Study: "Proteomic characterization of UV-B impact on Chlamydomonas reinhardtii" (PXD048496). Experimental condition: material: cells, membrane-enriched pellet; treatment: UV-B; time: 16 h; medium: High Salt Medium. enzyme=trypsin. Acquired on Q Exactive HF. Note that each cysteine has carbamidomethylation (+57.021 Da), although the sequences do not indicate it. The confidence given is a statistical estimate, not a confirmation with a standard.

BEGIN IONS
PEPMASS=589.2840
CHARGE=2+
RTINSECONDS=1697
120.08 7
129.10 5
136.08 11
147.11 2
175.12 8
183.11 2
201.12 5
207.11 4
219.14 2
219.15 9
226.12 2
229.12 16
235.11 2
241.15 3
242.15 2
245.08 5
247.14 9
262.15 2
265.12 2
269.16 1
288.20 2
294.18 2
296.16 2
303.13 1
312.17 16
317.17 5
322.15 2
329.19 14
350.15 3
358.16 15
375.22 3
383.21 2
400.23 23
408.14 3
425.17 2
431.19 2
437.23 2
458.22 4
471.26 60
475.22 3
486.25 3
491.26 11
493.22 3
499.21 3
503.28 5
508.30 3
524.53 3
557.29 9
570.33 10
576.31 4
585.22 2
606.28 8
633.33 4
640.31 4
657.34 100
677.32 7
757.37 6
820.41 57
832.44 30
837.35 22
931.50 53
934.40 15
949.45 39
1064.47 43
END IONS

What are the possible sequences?
1. LDEYWAAPGR 0.99

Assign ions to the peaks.
175.12 (y1), 329.19 (y3), 400.23 (y4), 471.26 (y5), 657.34 (y6), 820.41 (y7), 949.45 (y8), 1064.47 (y9), 229.12 (b2), 358.16 (b3), 312.17 (y3-17), 383.21 (y4-17), 201.12 (a2), 226.12 (int(APG)), 245.08 (int(DE)), 322.15 (int(YW-28)), 350.15 (int(YW)), 408.14 (int(DEY)), 136.08 (Imm-Y)

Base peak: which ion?
It is y6 at m/z 657.34: the last 6 residues (WAAPGR), charge 1+.